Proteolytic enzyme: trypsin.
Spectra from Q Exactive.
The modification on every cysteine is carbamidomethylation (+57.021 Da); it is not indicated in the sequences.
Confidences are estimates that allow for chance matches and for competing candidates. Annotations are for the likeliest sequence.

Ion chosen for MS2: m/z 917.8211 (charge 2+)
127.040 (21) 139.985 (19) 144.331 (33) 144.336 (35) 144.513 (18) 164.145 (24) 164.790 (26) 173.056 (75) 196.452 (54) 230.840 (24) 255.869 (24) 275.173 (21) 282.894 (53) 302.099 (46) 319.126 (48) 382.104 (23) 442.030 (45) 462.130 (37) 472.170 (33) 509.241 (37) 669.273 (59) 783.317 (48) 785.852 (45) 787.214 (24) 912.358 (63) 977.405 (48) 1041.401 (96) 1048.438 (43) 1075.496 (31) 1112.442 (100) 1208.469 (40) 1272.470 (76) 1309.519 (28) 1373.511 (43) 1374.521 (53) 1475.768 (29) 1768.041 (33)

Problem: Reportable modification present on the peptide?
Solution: Yes, the peptide is modified: oxidation on M13.

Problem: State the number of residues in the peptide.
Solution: It has 15 residues.

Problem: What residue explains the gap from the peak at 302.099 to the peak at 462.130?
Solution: A gap of 160.031 fits cysteine (C) with carbamidomethylation, residue mass 160.031.

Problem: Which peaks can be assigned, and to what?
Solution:
  275.173 y2 +QK
  509.241 y4 +SM(ox)
  669.273 y5 +C
  783.317 y6 +N
  912.358 y7 +E
  1041.401 y8 +E
  1112.442 y9 +A
  1272.470 y10 +C
  1373.511 y11 +T
  173.056 b2 +GD
  302.099 b3 +E
  462.130 b4 +C
  977.405 y8-CH4SO
  1048.438 y9-CH4SO
  1208.469 y10-CH4SO
  1309.519 y11-CH4SO
  1374.521 y11 M+1

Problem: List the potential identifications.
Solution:
* GDECTCAEENCSM(ox)QK | secure

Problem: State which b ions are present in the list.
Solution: b2, b3 and b4.

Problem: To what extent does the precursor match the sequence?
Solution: Error in ppm: +0.1 (calculated m/z 917.8210).